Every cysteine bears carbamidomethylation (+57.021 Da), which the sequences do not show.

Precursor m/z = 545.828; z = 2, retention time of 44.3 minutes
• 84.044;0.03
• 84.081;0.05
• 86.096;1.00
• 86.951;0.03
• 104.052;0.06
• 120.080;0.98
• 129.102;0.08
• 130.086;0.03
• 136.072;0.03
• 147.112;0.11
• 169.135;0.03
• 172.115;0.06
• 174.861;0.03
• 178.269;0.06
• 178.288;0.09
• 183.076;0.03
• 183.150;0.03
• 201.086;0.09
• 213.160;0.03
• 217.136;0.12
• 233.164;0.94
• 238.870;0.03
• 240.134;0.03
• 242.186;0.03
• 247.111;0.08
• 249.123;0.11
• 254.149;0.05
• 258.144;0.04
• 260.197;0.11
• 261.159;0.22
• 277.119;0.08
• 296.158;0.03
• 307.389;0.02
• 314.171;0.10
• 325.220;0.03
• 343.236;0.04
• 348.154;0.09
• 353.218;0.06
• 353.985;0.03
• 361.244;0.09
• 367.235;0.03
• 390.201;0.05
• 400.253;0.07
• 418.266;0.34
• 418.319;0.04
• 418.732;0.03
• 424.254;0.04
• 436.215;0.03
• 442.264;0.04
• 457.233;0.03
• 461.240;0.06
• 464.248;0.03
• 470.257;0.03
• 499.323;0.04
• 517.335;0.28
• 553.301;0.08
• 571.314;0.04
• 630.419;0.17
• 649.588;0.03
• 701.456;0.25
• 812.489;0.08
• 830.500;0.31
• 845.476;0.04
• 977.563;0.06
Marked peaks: y_1 +K = 147.112, y_2 +L = 260.197, y_3 +T = 361.244, y_4 +G = 418.266, y_5 +V = 517.335, y_6 +L = 630.419, y_7 +A = 701.456, y_8 +E = 830.500, y_9 +F = 977.563, b_2 +LF = 261.159, b_3 +E = 390.201, b_4 +A = 461.240, y_1-H2O = 129.102, y_1-NH3 = 130.086, y_2-H2O = 242.186, y_3-H2O = 343.236, y_4-H2O = 400.253, y_5-H2O = 499.323, y_8-H2O = 812.489, a_2 = 233.164, internal EA-H2O = 183.076, internal EA = 201.086, internal LV = 213.160, internal VGT-H2O = 240.134, internal FE-CO = 249.123, internal VGT = 258.144, internal FE = 277.119, internal EAL-H2O = 296.158, internal EAL = 314.171, internal FEA = 348.154, immonium E-H2O = 84.044, immonium K-NH3 = 84.081, immonium L/I = 86.096, immonium F = 120.080
Sequence: LFEALVGTLK
Confidence in the match: 0.99
Calculated mass: 1089.6434 Da; Intensity explained: 83%; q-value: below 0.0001; From protein: Costars family protein ABRACL (ABRACL, Q9P1F3); Location: 42-51; Peptide ends: one end was not made by the enzyme; Order taken from the database: none

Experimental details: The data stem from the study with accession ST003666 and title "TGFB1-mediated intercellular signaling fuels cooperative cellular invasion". Origin (species): Homo sapiens. Conditioned media from leader and follower cultures; label-free LC-MS/MS proteomics on Orbitrap Fusion Lumos, searched against human UniProtKB/Swiss-Prot. Sample details: material: conditioned medium; strain: leader subpopulation. The peptides come from proteins digested with trypsin. The measurements used Thermo Orbitrap Fusion Lumos Tribrid as the mass spectrometer and HCD for fragmentation.